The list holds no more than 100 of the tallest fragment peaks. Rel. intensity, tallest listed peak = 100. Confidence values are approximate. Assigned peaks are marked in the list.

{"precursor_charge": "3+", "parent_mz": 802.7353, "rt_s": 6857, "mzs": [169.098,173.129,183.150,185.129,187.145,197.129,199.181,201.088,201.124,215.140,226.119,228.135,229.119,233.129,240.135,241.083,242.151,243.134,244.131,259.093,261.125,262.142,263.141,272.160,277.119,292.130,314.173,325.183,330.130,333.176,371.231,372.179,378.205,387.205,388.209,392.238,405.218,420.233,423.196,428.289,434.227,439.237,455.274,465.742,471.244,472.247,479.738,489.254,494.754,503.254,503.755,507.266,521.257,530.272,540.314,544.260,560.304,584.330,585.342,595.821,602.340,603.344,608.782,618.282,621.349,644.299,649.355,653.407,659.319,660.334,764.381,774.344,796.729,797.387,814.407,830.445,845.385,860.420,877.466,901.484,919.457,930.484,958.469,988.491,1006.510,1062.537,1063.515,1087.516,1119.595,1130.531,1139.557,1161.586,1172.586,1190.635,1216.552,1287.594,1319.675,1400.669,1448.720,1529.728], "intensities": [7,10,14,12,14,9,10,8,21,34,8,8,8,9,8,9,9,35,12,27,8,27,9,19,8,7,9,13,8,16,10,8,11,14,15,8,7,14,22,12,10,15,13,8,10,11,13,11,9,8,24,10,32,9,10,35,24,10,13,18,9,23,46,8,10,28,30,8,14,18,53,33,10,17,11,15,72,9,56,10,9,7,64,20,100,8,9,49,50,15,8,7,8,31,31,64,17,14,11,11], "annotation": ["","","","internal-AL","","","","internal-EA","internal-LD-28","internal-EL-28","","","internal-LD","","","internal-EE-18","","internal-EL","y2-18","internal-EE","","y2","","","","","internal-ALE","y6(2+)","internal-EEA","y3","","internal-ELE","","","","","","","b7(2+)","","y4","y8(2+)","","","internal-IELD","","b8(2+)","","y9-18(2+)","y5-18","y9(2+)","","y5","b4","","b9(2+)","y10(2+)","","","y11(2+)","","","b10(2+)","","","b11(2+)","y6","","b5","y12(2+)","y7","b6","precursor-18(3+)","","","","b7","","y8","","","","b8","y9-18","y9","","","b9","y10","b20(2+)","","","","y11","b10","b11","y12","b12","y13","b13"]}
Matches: {"MRELEDALEEAIELDKSTADK": 0.99}
Precursor error: +8.7 ppm | Bonds covered: 17 of 20 | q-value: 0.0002 | From protein: Tropomyosin (NEMVEDRAFT_v1g210012, A7SC63) | Protein positions: 105-125 | Observed mass: 2405.184 Da

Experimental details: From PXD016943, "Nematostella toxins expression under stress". Origin (species): Nematostella vectensis. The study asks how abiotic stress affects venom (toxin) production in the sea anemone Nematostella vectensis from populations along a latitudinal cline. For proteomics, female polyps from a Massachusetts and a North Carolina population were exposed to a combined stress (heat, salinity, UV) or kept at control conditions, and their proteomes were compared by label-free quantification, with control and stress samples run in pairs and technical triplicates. Sample conditions: material: whole polyps (3 females pooled); strain: North Carolina population; treatment: control (20 °C, normal conditions). Protease: trypsin. Instrument and fragmentation method: Q Exactive, HCD.